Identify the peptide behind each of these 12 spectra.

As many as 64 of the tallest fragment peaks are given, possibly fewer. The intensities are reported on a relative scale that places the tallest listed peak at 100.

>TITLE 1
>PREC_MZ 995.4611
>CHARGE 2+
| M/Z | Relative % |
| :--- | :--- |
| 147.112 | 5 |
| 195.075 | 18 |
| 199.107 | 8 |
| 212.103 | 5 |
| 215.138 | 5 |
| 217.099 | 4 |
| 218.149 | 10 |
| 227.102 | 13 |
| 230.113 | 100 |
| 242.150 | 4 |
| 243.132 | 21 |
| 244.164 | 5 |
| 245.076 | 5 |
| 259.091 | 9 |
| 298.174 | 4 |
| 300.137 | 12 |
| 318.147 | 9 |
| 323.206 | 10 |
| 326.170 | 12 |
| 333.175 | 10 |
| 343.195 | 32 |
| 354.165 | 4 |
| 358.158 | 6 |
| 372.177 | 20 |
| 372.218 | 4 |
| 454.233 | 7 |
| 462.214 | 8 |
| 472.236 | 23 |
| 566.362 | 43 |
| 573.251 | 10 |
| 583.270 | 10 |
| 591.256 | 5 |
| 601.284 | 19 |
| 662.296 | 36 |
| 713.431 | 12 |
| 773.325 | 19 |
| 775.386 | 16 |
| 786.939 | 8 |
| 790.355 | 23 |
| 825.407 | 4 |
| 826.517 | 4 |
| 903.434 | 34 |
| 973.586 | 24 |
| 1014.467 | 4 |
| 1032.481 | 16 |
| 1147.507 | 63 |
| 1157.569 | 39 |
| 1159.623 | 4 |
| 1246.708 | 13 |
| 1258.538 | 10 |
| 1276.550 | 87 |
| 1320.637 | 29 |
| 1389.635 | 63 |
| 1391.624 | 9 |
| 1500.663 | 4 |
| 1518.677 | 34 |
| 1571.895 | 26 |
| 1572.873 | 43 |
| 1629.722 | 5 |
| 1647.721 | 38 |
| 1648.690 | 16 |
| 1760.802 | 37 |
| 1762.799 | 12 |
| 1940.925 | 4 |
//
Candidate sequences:
1. TQLEELEDELQAT(fo)EDAK [highly likely]
Backbone bonds with an ion: 15 of 16
Measured neutral mass: 1988.908 Da
Fragment annotation: 147.112 = y1, 212.103 = b2-H2O, 215.138 = internal-LE-CO, 218.149 = y2, 230.113 = b2, 242.150 = internal-QL, 243.132 = internal-LE, 245.076 = internal-ED, 259.091 = internal-EE, 326.170 = b3-NH3, 333.175 = y3, 343.195 = b3, 354.165 = internal-LEE-H2O, 358.158 = internal-LED, 372.177 = internal-LEE, 454.233 = b4-H2O, 462.214 = y4, 472.236 = b4, 573.251 = y5-H2O, 583.270 = b5-H2O, 591.256 = y5, 601.284 = b5, 662.296 = y6, 773.325 = y7-NH3, 790.355 = y7, 903.434 = y8, 1014.467 = y9-H2O, 1032.481 = y9, 1147.507 = y10, 1258.538 = y11-H2O, 1276.550 = y11, 1389.635 = y12, 1500.663 = y13-H2O, 1518.677 = y13, 1629.722 = y14-H2O, 1647.721 = y14, 1760.802 = y15

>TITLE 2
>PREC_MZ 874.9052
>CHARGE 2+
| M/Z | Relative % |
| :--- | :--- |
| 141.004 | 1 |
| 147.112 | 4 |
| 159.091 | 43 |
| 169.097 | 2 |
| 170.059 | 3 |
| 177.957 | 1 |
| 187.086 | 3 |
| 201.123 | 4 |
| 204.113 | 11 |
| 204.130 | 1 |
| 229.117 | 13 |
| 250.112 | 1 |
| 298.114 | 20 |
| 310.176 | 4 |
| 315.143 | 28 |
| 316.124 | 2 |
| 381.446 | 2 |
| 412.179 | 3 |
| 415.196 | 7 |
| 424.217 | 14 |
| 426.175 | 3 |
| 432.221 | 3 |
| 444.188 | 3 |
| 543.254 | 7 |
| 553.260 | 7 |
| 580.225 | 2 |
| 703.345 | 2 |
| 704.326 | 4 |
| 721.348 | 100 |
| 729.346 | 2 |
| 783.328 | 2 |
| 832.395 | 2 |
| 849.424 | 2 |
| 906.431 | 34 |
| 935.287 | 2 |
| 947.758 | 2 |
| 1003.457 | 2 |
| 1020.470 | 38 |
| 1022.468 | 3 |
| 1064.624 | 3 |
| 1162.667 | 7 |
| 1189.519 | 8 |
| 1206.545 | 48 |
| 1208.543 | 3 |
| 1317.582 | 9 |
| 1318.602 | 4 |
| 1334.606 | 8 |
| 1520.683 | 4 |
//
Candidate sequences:
1. VEWQWNGQPAENYK [almost certain]
Backbone bonds with an ion: 10 of 13
Measured neutral mass: 1747.796 Da
Fragment annotation: 147.112 = y1, 159.091 = imm. W, 169.097 = internal-PA, 201.123 = a2, 229.117 = b2, 310.176 = y2, 315.143 = internal-WQ, 412.179 = internal-PAEN, 415.196 = b3, 424.217 = y3, 426.175 = internal-EWQ-H2O, 444.188 = internal-EWQ, 543.254 = b4, 553.260 = y4, 704.326 = y6-NH3, 721.348 = y6, 906.431 = y8, 1020.470 = y9, 1189.519 = y10-NH3, 1206.545 = y10, 1317.582 = y11-NH3, 1334.606 = y11, 1520.683 = y12

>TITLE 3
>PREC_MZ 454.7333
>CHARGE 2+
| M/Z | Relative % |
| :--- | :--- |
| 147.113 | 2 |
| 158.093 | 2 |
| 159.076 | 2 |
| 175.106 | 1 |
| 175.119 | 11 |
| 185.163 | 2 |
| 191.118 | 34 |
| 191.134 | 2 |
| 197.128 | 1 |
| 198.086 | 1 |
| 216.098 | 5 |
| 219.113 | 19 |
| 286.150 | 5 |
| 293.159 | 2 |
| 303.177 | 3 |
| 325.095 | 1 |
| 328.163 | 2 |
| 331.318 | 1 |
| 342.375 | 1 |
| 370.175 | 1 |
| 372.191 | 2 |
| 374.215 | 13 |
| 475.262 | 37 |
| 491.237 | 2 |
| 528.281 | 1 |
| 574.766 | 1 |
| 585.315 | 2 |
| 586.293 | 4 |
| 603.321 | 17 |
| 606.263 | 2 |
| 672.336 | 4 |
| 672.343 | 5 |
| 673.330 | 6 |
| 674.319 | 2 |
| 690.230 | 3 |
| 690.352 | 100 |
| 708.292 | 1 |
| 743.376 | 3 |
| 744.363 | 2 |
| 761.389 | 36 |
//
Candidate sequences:
1. FASQTAQR [almost certain]
Backbone bonds with an ion: 7 of 7
Measured neutral mass: 907.452 Da
Fragment annotation: 158.093 = y1-NH3, 159.076 = internal-AS, 175.119 = y1, 191.118 = a2, 198.086 = internal-SQ-H2O, 216.098 = internal-SQ, 219.113 = b2, 286.150 = y2-NH3, 293.159 = y5-H2O++, 303.177 = y2, 372.191 = y7-H2O++, 374.215 = y3, 475.262 = y4, 585.315 = y5-H2O, 586.293 = y5-NH3, 603.321 = y5, 672.343 = y6-H2O, 673.330 = y6-NH3, 690.352 = y6, 743.376 = y7-H2O, 744.363 = y7-NH3, 761.389 = y7

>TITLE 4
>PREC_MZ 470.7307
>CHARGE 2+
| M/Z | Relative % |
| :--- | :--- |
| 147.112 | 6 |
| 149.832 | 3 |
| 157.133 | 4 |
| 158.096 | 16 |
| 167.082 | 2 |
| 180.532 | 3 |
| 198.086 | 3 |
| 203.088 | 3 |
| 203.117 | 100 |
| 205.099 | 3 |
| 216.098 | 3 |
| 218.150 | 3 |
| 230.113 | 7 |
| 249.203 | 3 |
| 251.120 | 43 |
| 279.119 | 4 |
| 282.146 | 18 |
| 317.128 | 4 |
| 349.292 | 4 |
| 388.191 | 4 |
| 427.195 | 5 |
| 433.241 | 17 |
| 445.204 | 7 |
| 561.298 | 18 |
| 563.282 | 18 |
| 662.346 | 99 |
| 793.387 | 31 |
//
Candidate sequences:
1. FMTQNTAK [almost certain]
Backbone bonds with an ion: 6 of 7
Measured neutral mass: 939.447 Da
Fragment annotation: 147.112 = y1, 198.086 = internal-NT-H2O, 216.098 = internal-NT, 218.150 = y2, 230.113 = internal-TQ, 251.120 = a2, 279.119 = b2, 388.191 = y7-H2O++, 433.241 = y4, 445.204 = internal-TQNT, 561.298 = y5, 662.346 = y6, 793.387 = y7

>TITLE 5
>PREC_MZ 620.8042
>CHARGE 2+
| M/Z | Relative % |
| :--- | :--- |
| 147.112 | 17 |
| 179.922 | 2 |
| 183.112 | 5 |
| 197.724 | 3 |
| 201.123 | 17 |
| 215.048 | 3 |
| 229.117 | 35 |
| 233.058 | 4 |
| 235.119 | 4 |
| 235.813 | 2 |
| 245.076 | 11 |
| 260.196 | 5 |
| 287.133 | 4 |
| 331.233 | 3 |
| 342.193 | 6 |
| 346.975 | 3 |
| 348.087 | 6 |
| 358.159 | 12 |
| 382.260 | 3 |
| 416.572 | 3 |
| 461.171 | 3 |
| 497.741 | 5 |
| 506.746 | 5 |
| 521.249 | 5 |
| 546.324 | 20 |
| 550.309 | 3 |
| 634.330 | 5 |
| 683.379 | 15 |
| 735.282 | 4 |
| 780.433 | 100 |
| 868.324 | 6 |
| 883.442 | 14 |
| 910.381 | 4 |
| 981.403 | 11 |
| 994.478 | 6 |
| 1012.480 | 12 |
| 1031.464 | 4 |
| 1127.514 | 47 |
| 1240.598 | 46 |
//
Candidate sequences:
1. LDECPHSQALK [almost certain]
Backbone bonds with an ion: 9 of 10
Measured neutral mass: 1239.594 Da
Fragment annotation: 147.112 = y1, 201.123 = a2, 215.048 = internal-EC-H2O, 229.117 = b2, 233.058 = internal-EC, 235.119 = internal-PH, 245.076 = internal-DE, 260.196 = y2, 287.133 = internal-SQA, 331.233 = y3, 342.193 = y6++, 348.087 = internal-DEC, 358.159 = b3, 461.171 = b4, 497.741 = y9-H2O++, 506.746 = y9++, 546.324 = y5, 634.330 = internal-PHSQAL, 683.379 = y6, 780.433 = y7, 883.442 = y8, 981.403 = b9, 994.478 = y9-H2O, 1012.480 = y9, 1127.514 = y10, 1240.598 = p

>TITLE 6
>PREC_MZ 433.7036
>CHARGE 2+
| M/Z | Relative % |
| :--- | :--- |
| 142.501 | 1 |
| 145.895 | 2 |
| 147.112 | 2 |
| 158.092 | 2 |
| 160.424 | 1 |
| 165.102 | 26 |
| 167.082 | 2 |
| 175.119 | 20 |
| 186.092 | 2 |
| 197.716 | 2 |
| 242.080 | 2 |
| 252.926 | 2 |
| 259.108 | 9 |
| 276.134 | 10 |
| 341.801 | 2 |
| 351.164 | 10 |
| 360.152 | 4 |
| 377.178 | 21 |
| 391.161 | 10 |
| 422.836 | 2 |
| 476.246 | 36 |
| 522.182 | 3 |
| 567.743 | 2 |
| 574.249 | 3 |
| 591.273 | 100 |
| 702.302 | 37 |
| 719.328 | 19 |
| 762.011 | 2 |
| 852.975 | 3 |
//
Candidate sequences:
1. FQDVSDR [almost certain]
Backbone bonds with an ion: 5 of 6
Measured neutral mass: 865.393 Da
Fragment annotation: 158.092 = y1-NH3, 175.119 = y1, 259.108 = b2-NH3, 276.134 = b2, 351.164 = y6-H2O++, 360.152 = y3-NH3, 377.178 = y3, 391.161 = b3, 476.246 = y4, 574.249 = y5-NH3, 591.273 = y5, 702.302 = y6-NH3, 719.328 = y6

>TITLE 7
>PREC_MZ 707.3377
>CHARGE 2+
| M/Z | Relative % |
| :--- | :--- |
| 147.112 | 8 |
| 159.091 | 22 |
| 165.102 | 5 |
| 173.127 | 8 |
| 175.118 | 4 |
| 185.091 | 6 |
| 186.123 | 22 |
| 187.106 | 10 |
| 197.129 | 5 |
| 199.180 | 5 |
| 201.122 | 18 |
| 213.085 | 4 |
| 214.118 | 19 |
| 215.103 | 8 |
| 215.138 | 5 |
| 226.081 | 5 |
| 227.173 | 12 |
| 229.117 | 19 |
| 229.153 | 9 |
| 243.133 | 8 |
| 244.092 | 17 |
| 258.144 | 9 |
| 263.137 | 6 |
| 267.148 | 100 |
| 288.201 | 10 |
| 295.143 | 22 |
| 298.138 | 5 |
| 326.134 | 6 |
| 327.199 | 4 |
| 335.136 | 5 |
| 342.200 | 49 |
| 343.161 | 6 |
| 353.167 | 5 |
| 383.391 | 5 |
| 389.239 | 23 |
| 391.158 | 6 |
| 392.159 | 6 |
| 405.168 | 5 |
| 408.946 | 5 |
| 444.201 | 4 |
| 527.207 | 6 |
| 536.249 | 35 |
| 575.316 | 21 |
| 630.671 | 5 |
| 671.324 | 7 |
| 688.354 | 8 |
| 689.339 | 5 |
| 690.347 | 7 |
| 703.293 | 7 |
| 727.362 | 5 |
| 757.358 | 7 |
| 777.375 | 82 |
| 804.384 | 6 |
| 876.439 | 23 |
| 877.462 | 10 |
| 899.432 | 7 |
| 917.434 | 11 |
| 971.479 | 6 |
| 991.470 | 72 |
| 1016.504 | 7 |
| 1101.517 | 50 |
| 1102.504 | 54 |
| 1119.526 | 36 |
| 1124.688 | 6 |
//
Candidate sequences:
1. FFQDVSDWLEK [almost certain]
Backbone bonds with an ion: 8 of 10
Measured neutral mass: 1412.661 Da
Fragment annotation: 147.112 = y1, 159.091 = imm. W, 187.106 = internal-VS, 215.103 = internal-DV, 215.138 = internal-LE-CO, 243.133 = internal-LE, 244.092 = internal-QD, 258.144 = y2-H2O, 267.148 = a2, 295.143 = b2, 343.161 = internal-QDV, 389.239 = y3, 391.158 = internal-FQD, 575.316 = y4, 690.347 = y5, 777.375 = y6, 876.439 = y7, 991.470 = y8, 1101.517 = y9-H2O, 1102.504 = y9-NH3, 1119.526 = y9

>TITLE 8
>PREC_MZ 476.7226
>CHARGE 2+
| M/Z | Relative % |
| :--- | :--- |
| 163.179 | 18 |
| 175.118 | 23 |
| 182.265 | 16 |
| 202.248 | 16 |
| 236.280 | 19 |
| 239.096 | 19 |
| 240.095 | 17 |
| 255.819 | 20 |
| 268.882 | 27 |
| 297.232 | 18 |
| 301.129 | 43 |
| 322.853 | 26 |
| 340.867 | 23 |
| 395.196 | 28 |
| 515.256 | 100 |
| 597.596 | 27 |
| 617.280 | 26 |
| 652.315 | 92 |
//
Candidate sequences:
1. YHHPQDR [almost certain]
Backbone bonds with an ion: 3 of 6
Measured neutral mass: 951.431 Da
Fragment annotation: 175.118 = y1, 301.129 = b2, 515.256 = y4, 652.315 = y5

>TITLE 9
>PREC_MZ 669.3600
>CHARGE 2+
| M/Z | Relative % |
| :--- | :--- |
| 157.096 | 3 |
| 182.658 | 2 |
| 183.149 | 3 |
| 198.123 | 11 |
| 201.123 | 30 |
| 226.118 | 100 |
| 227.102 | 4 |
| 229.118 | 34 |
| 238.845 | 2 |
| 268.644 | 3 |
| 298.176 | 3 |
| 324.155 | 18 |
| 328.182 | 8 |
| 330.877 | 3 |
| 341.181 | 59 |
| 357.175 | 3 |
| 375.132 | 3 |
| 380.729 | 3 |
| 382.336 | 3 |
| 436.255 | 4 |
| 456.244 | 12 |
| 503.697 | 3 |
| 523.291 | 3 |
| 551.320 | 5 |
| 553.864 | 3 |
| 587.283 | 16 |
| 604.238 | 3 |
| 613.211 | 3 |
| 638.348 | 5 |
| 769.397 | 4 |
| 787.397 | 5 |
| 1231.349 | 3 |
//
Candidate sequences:
1. DLVGAMLSPLPQP [almost certain]
Backbone bonds with an ion: 7 of 12
Measured neutral mass: 1336.705 Da
Fragment annotation: 157.096 = internal-VG, 201.123 = a2, 226.118 = y2-H2O, 227.102 = y2-NH3, 229.118 = b2, 298.176 = internal-LSP, 324.155 = y3-NH3, 328.182 = b3, 341.181 = y3, 436.255 = y4-H2O, 456.244 = b5, 551.320 = y5, 587.283 = b6, 638.348 = y6, 787.397 = b8

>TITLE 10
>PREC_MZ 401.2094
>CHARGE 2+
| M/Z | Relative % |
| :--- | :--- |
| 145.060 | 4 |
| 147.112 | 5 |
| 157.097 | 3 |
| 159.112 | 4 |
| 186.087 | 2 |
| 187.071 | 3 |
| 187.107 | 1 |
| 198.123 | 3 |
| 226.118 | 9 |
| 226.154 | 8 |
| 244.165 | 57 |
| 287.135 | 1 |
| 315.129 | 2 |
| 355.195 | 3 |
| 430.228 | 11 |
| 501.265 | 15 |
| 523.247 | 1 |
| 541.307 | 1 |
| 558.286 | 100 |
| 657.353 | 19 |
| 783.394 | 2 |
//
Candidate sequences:
1. GSVGAGEPK [almost certain]
Backbone bonds with an ion: 6 of 8
Measured neutral mass: 800.404 Da
Fragment annotation: 145.060 = b2, 147.112 = y1, 157.097 = internal-VG, 159.112 = internal-SV-CO, 186.087 = internal-GAG, 187.071 = internal-GE, 187.107 = internal-SV, 226.118 = b3-H2O, 226.154 = y2-H2O, 244.165 = y2, 315.129 = internal-GAGE, 355.195 = y3-H2O, 430.228 = y4, 501.265 = y5, 558.286 = y6, 657.353 = y7

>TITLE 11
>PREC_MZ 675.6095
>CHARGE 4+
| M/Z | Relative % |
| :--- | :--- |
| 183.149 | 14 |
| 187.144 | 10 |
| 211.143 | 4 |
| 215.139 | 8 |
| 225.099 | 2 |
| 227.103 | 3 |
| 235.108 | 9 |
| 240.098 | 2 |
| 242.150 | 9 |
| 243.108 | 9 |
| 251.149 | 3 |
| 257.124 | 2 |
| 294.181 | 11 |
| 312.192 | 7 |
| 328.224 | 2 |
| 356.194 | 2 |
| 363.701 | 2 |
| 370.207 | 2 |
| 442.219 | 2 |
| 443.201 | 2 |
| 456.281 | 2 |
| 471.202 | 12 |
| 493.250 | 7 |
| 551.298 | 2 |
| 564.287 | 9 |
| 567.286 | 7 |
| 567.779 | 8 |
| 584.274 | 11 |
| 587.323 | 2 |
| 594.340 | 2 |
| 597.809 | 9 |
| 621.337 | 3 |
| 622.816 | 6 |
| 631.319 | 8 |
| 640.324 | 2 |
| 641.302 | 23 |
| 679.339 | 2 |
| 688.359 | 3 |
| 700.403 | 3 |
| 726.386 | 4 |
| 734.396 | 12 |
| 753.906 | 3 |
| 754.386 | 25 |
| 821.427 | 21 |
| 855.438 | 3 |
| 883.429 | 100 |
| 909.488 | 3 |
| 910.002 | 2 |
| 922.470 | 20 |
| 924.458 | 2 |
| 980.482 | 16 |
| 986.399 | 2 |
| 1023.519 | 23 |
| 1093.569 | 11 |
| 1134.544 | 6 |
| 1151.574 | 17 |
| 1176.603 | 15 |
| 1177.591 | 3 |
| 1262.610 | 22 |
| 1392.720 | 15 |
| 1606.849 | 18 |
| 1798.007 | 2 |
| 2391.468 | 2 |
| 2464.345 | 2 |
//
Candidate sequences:
1. DFAHLGLEPITLLQQTTSGLAHLHS [almost certain]
Backbone bonds with an ion: 19 of 24
Measured neutral mass: 2698.409 Da
Fragment annotation: 183.149 = internal-PI-CO, 187.144 = internal-IT-CO, 211.143 = internal-PI, 215.139 = internal-IT, 225.099 = y2-H2O, 227.103 = internal-EP, 235.108 = a2, 242.150 = internal-LQ, 243.108 = y2, 251.149 = internal-HL, 257.124 = internal-QQ, 294.181 = internal-PIT-H2O, 312.192 = internal-PIT, 328.224 = internal-ITL, 356.194 = y3, 370.207 = internal-LQQ, 442.219 = b8++, 443.201 = a4, 456.281 = internal-TLLQ, 471.202 = b4, 493.250 = y4, 564.287 = y5, 567.286 = y11-H2O++, 567.779 = y11-NH3++, 584.274 = b5, 597.809 = b11++, 631.319 = y12-H2O++, 640.324 = y12++, 641.302 = b6, 688.359 = y13-NH3++, 734.396 = y7, 754.386 = b7, 821.427 = y8, 855.438 = a8, 883.429 = b8, 922.470 = y9, 980.482 = b9, 1023.519 = y10, 1093.569 = b10, 1134.544 = y11-NH3, 1151.574 = y11, 1176.603 = b11-H2O, 1262.610 = y12-NH3, 1392.720 = y13, 1606.849 = y15

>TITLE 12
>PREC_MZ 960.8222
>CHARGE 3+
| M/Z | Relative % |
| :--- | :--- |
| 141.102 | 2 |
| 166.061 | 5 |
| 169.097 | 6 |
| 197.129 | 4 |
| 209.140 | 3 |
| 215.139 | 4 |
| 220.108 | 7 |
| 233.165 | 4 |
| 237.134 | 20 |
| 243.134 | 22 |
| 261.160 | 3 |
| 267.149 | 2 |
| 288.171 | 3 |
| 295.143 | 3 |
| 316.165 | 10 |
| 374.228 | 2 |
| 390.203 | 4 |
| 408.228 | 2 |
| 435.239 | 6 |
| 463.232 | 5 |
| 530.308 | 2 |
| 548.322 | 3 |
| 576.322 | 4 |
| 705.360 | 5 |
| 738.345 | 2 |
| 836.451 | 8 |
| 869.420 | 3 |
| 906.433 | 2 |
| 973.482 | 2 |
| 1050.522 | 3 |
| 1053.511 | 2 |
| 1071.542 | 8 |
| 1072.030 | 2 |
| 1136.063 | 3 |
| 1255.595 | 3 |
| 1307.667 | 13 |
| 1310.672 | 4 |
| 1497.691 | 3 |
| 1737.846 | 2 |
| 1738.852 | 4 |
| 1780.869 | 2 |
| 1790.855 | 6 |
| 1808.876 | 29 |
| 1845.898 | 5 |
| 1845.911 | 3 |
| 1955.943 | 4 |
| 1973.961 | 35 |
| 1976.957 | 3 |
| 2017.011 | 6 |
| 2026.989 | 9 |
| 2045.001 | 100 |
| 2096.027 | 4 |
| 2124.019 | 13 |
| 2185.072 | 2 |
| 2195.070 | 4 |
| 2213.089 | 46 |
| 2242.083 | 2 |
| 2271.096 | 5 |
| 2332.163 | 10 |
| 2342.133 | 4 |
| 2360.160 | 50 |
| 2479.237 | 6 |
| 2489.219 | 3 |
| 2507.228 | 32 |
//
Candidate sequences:
1. VHPTLGSGTAETRPPENTQAPAFFLEL [almost certain]
Backbone bonds with an ion: 13 of 26
Measured neutral mass: 2879.445 Da
Fragment annotation: 141.102 = internal-AP-CO, 169.097 = internal-AP, 197.129 = internal-TL-H2O, 209.140 = a2, 215.139 = internal-TL, 233.165 = internal-FL-CO, 237.134 = b2, 243.134 = y2-H2O, 261.160 = internal-FL, 267.149 = internal-FF-CO, 295.143 = internal-FF, 316.165 = internal-PAF, 374.228 = y3, 390.203 = internal-FLE, 408.228 = internal-FFL, 435.239 = b4, 463.232 = internal-PAFF, 530.308 = b5-H2O, 548.322 = b5, 576.322 = internal-PAFFL, 705.360 = internal-PAFFLE, 836.451 = y7, 1050.522 = b11, 1071.542 = b21++, 1307.667 = b13, 1310.672 = b25++, 1845.911 = b18, 1955.943 = b19-H2O, 1973.961 = b19, 2017.011 = a20, 2026.989 = b20-H2O, 2045.001 = b20, 2124.019 = b21-H2O, 2195.070 = b22-H2O, 2213.089 = b22, 2332.163 = a23, 2342.133 = b23-H2O, 2360.160 = b23, 2479.237 = a24, 2489.219 = b24-H2O, 2507.228 = b24

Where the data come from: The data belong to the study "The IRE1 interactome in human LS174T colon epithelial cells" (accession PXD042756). The sample derives from Homo sapiens. Affinity purification mass spectrometry in LS174T colon epithelial cells compared interaction partners of FLAG-tagged IRE1beta and IRE1alpha against empty-vector control cells. Transgene expression was induced with doxycycline, with three pulldown repeats per condition. Protein digestion was performed with trypsin. Which instrument? Q Exactive. The peak lists were processed by MaxQuant, which moves fragments of known charge to their 1+ m/z.